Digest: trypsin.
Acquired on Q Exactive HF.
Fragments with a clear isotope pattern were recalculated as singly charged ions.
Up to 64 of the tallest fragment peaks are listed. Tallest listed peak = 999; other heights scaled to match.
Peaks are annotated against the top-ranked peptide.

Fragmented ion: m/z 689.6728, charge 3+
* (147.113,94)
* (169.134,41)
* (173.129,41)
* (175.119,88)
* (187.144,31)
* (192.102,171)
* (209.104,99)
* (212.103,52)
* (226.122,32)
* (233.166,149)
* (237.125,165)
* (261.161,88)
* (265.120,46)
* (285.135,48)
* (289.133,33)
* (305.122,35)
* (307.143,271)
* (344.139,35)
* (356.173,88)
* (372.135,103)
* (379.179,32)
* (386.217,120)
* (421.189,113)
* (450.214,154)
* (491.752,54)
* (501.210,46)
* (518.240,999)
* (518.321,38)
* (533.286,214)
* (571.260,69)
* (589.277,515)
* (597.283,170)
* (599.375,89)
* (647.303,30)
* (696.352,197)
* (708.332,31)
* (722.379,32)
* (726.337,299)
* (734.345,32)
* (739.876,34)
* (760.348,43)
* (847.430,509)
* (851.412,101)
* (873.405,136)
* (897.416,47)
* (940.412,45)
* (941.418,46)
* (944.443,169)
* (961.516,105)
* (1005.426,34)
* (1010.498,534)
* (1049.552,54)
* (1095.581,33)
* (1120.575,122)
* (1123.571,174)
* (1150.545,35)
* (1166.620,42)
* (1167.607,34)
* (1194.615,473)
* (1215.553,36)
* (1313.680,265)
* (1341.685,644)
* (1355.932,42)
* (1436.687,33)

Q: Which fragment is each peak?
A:
147.113 → y1
173.129 → a2
209.104 → int(HA)
212.103 → int(PN)
285.135 → int(FH)
289.133 → y2-18
307.143 → y2
356.173 → int(AFH)
372.135 → int(PNC(cam))
421.189 → y3
501.210 → y4-17
518.240 → y4
589.277 → y5
726.337 → y6
739.876 → b12^2
847.430 → b7
873.405 → y7
944.443 → y8
1010.498 → b8
1095.581 → a9
1123.571 → b9
1166.620 → a10
1194.615 → b10
1341.685 → b11

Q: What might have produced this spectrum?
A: LSLDRFDYLAFHAPNC(cam)K
Match probability: 99%

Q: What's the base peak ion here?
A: m/z 518.240 corresponds to y4, i.e. the last 4 residues (PNCK), charge 1+.

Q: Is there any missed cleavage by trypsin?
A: 1 left uncut: after R5.

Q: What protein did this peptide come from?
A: Hydroxymethylglutaryl-CoA synthase (VDGE_10091, A0A444RLL0), residues 284 to 300; it is shared, with other genes numbering 1.

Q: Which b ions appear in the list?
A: b7, b8, b9, b10, b11 and b12.